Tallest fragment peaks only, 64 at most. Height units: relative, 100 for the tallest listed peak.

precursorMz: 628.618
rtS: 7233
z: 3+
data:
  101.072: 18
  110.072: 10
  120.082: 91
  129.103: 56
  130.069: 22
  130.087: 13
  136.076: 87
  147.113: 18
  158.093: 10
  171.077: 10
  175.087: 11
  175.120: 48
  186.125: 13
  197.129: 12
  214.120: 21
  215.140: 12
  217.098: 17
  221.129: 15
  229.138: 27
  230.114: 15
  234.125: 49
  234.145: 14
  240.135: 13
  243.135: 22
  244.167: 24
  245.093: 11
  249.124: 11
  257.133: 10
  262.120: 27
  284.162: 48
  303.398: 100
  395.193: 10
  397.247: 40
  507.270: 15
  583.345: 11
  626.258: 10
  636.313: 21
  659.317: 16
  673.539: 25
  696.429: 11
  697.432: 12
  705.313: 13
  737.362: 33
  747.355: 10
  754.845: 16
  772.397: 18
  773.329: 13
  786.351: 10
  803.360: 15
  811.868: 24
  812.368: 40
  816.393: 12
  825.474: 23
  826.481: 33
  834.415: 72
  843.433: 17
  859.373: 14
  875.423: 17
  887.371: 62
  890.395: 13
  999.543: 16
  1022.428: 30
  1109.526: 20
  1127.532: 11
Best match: NFNVEFNYPTENAFR with a sodium ion in place of a proton (+21.982 Da) (unlocalised)
Posterior probability: 90%
Protein: Probable cytochrome P450 12a4, mitochondrial (Cyp12a4, Q9VE00) | Location: 502-516 | Observed mass: 1882.832 Da
Identified fragments:
120.082 → imm. F
136.076 → imm. Y
158.093 → y1-NH3
175.120 → y1
186.125 → internal NV-CO
214.120 → internal NV
234.125 → a2
245.093 → b2-NH3
262.120 → b2
507.270 → y4
626.258 → b5
636.313 → y5
705.313 → y11^2
737.362 → y6
754.845 → y12^2
773.329 → b6
803.360 → y13-NH3^2
811.868 → y13^2
812.368 → y13^2 isotope
834.415 → y7
859.373 → a7
887.371 → b7

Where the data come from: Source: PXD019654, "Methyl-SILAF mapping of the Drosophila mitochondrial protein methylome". The sample analysed here came from Drosophila melanogaster. Digestion: trypsin. Which fragmentation method? HCD.